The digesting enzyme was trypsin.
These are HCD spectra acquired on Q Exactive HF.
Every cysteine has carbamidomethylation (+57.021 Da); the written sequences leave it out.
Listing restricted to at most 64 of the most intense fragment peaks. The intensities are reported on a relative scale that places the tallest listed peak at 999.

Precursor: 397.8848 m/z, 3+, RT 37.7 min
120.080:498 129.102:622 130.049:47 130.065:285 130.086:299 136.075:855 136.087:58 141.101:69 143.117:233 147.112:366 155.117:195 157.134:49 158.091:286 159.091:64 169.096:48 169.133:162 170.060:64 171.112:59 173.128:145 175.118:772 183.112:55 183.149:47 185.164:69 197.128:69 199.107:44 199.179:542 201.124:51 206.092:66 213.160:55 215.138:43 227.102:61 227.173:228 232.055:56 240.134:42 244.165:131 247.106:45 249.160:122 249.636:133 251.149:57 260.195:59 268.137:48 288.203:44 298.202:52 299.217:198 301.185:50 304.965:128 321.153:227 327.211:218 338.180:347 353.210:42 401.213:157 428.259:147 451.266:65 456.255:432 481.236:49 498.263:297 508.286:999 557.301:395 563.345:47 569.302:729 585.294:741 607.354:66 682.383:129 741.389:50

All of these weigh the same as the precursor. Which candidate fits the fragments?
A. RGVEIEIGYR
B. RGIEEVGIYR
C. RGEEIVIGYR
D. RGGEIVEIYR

Choice B, RGIEEVGIYR. A count of matched b and y ions gives 3 for A, 9 for B, 5 for C and 4 for D.

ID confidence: 99%
Assignments: 175.118 = y1, 338.180 = y2, 451.266 = y3, 508.286 = y4, 607.354 = y5, 327.211 = b3, 456.255 = b4, 585.294 = b5, 741.389 = b7, 158.091 = y1-NH3, 321.153 = y2-NH3, 299.217 = a3, 428.259 = a4, 557.301 = a5, 143.117 = internal-GI-CO, 171.112 = internal-GI, 136.075 = Imm-Y